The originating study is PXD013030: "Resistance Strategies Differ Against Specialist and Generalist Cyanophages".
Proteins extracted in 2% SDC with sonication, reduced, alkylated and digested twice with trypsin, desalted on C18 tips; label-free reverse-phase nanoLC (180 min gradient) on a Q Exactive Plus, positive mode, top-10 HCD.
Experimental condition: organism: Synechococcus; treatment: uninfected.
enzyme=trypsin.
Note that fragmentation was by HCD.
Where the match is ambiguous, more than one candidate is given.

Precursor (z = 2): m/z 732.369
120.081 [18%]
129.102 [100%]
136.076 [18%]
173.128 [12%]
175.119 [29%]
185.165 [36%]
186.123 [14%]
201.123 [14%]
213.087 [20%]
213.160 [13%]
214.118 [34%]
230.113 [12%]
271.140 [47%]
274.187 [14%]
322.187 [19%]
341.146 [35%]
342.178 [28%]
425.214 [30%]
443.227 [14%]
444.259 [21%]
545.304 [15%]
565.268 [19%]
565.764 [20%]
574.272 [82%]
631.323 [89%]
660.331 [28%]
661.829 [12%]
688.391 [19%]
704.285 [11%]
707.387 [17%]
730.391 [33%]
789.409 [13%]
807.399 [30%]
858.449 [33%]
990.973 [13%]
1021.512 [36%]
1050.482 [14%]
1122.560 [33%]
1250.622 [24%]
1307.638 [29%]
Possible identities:
1. [Carbamidomethyl]-VGGATYQVPMEVR, probability 0.85
Molecular formula: C63H102N18O20S; Cleavages seen: 10 of 12; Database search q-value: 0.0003
Annotated peaks:
120.081 [18%] <n/a>
129.102 [100%] <a1+>
136.076 [18%] <immonium Y>
173.128 [12%] <n/a>
175.119 [29%] <y1+>
185.165 [36%] <n/a>
186.123 [14%] <a2+>
201.123 [14%] <n/a>
213.087 [20%] <n/a>
213.160 [13%] <n/a>
214.118 [34%] <b2+>
230.113 [12%] <internal-GAT>
271.140 [47%] <b3+>
274.187 [14%] <y2+>
322.187 [19%] <n/a>
341.146 [35%] <n/a>
342.178 [28%] <b4+>
425.214 [30%] <b5-H2O+>
443.227 [14%] <b5+>
444.259 [21%] <n/a>
545.304 [15%] <n/a>
565.268 [19%] <n/a>
565.764 [20%] <n/a>
574.272 [82%] <n/a>
631.323 [89%] <y5+>
660.331 [28%] <n/a>
661.829 [12%] <n/a>
688.391 [19%] <n/a>
704.285 [11%] <n/a>
707.387 [17%] <n/a>
730.391 [33%] <y6+>
789.409 [13%] <n/a>
807.399 [30%] <n/a>
858.449 [33%] <y7+>
990.973 [13%] <n/a>
1021.512 [36%] <y8+>
1050.482 [14%] <n/a>
1122.560 [33%] <y9+>
1250.622 [24%] <y11+>
1307.638 [29%] <y12+>